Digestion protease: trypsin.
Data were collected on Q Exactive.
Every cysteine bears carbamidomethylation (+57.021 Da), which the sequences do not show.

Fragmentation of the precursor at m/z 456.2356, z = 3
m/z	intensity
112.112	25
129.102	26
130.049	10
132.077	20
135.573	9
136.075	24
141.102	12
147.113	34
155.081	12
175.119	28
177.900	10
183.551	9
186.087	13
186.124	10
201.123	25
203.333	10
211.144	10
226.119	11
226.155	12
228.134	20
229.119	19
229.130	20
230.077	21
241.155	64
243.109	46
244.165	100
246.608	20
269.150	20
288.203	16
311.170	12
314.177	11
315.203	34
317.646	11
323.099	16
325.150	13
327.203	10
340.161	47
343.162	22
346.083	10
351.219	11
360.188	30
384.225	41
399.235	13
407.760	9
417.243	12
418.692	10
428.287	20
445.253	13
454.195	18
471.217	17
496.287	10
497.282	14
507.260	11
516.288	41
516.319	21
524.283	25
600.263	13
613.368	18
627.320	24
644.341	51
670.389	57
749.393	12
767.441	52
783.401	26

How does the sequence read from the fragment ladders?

Precursor m/z 456.2356, charge 3+, neutral mass 1365.685 Da.

Here is the y series, read from the C-terminus and starting from water plus a proton (19.018):
y1 147.113: +128.095 = K
y2 244.165: +97.052 = P
y3 315.203: +71.038 = A
y4 428.287: +113.084 = L/I
y6 613.368: +185.081 = a gap that may be A + N, or G + Q (this step gives no order)
y7 670.389: +57.021 = G
y8 767.441: +97.052 = P
Delta mass, final y ion to intact peptide (MH+): 599.25 = an open gap

The b series is read from the N-terminus and starts from a proton (1.007):
b2 229.119: +228.112 = a gap that may be D + L/I, or E + V, or M + P (this step gives no order)
b3 343.162: +114.043 = N
b4 471.217: +128.055 = Q
b5 600.263: +129.046 = E

Reading, N- to C-terminus: [228.112]NQEPG[185.081]LAPK (unresolved stretches are given as masses). L stands for leucine or isoleucine, which have the same mass.

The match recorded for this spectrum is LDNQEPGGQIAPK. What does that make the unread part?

LD accounts for the 228.112 gap (calc. 228.111).
GQ accounts for the 185.081 gap (calc. 185.080).
Total: 1365.689 Da calculated, 1365.685 Da from the precursor.

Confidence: 99%
Interpreted peaks: 147.113 y1, 244.165 y2, 315.203 y3, 428.287 y4, 613.368 y6, 670.389 y7, 767.441 y8, 384.225 y8²⁺, 229.119 b2, 343.162 b3, 471.217 b4, 600.263 b5, 129.102 y1-H2O, 226.155 y2-H2O, 325.150 b3-H2O, 454.195 b4-NH3, 201.123 a2, 243.109 int(GGQ), 340.161 int(PGGQ), 524.283 int(PGGQIA)